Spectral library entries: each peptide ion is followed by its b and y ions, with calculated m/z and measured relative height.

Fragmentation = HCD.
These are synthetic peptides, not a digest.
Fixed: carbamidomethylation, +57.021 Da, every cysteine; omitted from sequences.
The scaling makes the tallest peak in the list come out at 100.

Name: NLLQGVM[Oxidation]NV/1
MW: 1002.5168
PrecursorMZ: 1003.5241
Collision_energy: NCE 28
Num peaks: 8
228.134 67 b2
341.218 91 b3
379.165 100 y3
526.298 51 b5
625.367 48 b6
663.313 73 y6
772.402 40 b7
776.397 75 y7

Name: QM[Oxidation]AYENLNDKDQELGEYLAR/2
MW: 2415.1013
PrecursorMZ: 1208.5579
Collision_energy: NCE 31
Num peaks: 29
175.119 57 y1
246.156 42 y2
276.101 34 b2
347.138 26 b3
359.240 47 y3
510.202 13 b4
522.303 61 y4
639.244 9 b5
651.346 23 y5
661.341 9 y11 2+
708.367 100 y6
753.287 7 b6
775.876 13 y13 2+
821.452 79 y7
832.418 12 y14 2+
889.439 28 y15 2+
950.494 44 y8
953.961 17 y16 2+
1035.492 28 y17 2+
1071.011 37 y18 2+
1078.553 100 y9
1144.529 9 y19 2+
1193.580 99 y10
1321.675 89 y11
1436.702 60 y12
1550.745 92 y13
1663.829 33 y14
1777.871 39 y15
1906.914 24 y16

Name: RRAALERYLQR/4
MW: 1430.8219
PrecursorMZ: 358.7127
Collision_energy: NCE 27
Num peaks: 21
157.108 22 b2 2+
175.119 48 y1
228.146 6 b4 2+
284.688 17 b5 2+
285.175 51 b7 3+
303.178 54 y2
339.530 17 b8 3+
349.209 39 b6 2+
350.201 6 y8 3+
368.217 49 y5 2+
377.224 24 b9 3+
416.262 60 y3
419.911 46 b10 3+
425.914 100 y10 3+
427.259 5 b7 2+
432.738 70 y6 2+
489.280 84 y7 2+
524.799 36 y8 2+
560.317 47 y9 2+
565.333 5 b9 2+
579.325 48 y4

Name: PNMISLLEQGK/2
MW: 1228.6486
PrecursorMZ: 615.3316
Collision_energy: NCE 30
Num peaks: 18
147.113 4 y1
204.134 10 y2
212.103 80 b2
332.193 16 y3
343.143 63 b3
456.228 15 b4
461.235 18 y4
543.260 4 b5
574.320 23 y5
656.344 4 b6
687.404 17 y6
769.428 3 b7
774.436 100 y7
887.520 45 y8
898.470 1 b8
1018.560 42 y9
1026.529 1 b9
1132.603 31 y10

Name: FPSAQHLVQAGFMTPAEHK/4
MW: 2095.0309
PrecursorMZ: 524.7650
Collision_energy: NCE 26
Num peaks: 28
147.113 11 y1
207.111 10 y3 2+
245.128 6 b2
284.172 10 y2
291.156 34 y5 2+
334.661 2 b6 2+
341.680 8 y6 2+
391.203 3 b7 2+
407.200 2 y7 2+
413.214 2 y3
484.251 7 y4
504.767 10 b9 2+
540.285 11 b10 2+
565.287 3 y15 3+
568.796 54 b11 2+
581.304 100 y5
617.977 4 y17 3+
642.330 41 b12 2+
650.328 9 y18 3+
658.327 2 y12 2+
668.315 3 b6
682.352 22 y6
707.850 7 b13 2+
813.392 10 y7
880.468 2 b8
960.461 2 y8
1136.585 11 b11
1283.653 6 b12

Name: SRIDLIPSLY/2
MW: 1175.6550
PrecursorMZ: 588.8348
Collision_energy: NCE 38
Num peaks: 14
182.081 30 y1
244.140 4 b2
293.171 1 b5 2+
295.165 17 y2
349.713 1 b6 2+
357.224 1 b3
382.197 3 y3
472.251 60 b4
479.250 17 y4
585.336 98 b5
698.420 100 b6
795.472 2 b7
882.504 40 b8
995.588 8 b9

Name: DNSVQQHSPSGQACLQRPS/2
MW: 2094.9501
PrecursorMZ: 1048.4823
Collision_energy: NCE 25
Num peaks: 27
230.077 7 b2
317.109 11 b3
359.204 20 y3
416.178 13 b4
487.262 14 y4
544.236 9 b5
600.346 6 y5
672.295 14 b6
712.839 20 y13 2+
760.377 14 y6
776.868 15 y14 2+
809.354 54 b7
831.414 13 y7
840.897 37 y15 2+
890.431 13 y16 2+
896.386 96 b8
933.947 20 y17 2+
947.435 93 b17 2+
990.969 92 y18 2+
995.961 10 b18 2+
1016.494 13 y9
1103.526 5 y10
1200.579 100 y11
1265.551 7 b12
1287.611 54 y12
1336.588 7 b13
1424.670 17 y13

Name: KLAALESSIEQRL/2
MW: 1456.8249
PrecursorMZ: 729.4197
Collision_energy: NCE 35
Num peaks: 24
132.102 3 y1
242.186 20 b2
288.203 7 y2
313.223 24 b3
357.213 5 b7 2+
384.261 21 b4
416.262 47 y3
497.345 17 b5
545.304 16 y4
626.387 7 b6
658.388 11 y5
663.872 4 b12 2+
665.372 3 y12 2+
713.419 3 b7
745.420 21 y6
800.451 2 b8
832.452 73 y7
913.535 2 b9
961.495 86 y8
1042.578 3 b10
1074.579 63 y9
1145.616 54 y10
1216.653 100 y11
1329.737 31 y12

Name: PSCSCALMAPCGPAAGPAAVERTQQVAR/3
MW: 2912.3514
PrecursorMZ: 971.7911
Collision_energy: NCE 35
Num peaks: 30
175.119 31 y1
185.092 10 b2
246.156 5 y2
345.123 10 b3
345.224 3 y3
429.749 4 y7 2+
432.155 6 b4
473.283 2 y4
592.185 6 b5
601.342 5 y5
663.223 11 b6
663.368 4 y12 2+
691.879 6 y13 2+
702.389 7 y6
727.397 6 y14 2+
776.307 7 b7
811.442 9 y16 2+
839.953 16 y17 2+
858.490 5 y7
907.347 4 b8
919.968 10 y18 2+
968.495 100 y19 2+
1004.013 45 y20 2+
1069.533 42 y21 2+
1126.075 18 y22 2+
1161.594 13 y23 2+
1241.609 6 y24 2+
1285.125 5 y25 2+
1408.657 4 y27 2+
1453.787 2 y14

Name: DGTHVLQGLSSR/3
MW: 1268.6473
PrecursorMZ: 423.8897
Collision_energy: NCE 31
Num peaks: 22
173.056 2 b2
175.095 2 y3 2+
175.119 18 y1
206.085 1 b4 2+
231.637 2 y4 2+
255.619 3 b5 2+
262.151 14 y2
312.161 2 b6 2+
349.183 100 y3
404.701 2 b8 2+
411.162 26 b4
462.267 18 y4
498.783 1 y9 2+
510.231 47 b5
519.289 89 y5
549.307 1 y10 2+
577.817 2 y11 2+
623.315 25 b6
647.347 13 y6
760.431 5 y7
808.395 14 b8
859.500 3 y8

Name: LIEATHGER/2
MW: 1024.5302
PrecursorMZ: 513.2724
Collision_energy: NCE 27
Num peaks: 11
175.119 22 y1
227.175 35 b2
335.667 6 y6 2+
356.218 7 b3
361.183 6 y3
400.188 52 y7 2+
456.730 27 y8 2+
498.242 10 y4
599.290 20 y5
670.327 38 y6
799.369 100 y7

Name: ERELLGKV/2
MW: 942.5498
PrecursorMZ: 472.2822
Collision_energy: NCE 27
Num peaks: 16
246.181 14 y2
264.642 1 b4 2+
286.151 3 b2
303.203 17 y3
321.184 1 b5 2+
349.695 1 b6 2+
407.761 12 y7 2+
413.743 16 b7 2+
415.194 5 b3
416.287 4 y4
528.278 21 b4
529.371 1 y5
641.362 86 b5
658.413 2 y6
698.383 100 b6
826.478 18 b7

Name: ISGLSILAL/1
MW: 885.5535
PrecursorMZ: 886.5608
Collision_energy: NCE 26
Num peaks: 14
201.123 4 b2
203.139 3 y2
258.145 9 b3
316.223 5 y3
371.229 18 b4
429.307 5 y4
458.261 42 b5
516.339 6 y5
571.345 100 b6
629.423 1 y6
684.429 42 b7
686.445 2 y7
755.466 38 b8
773.477 3 y8

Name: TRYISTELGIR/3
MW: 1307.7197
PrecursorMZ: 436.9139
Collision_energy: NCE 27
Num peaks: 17
175.119 20 y1
229.658 5 y4 2+
258.156 7 b2
288.203 7 y2
311.171 5 b5 2+
344.703 3 y6 2+
345.224 100 y3
421.219 18 b3
426.217 1 b7 2+
458.309 83 y4
534.303 32 b4
587.351 34 y5
621.336 20 b5
688.399 16 y6
722.383 18 b6
775.431 8 y7
851.426 40 b7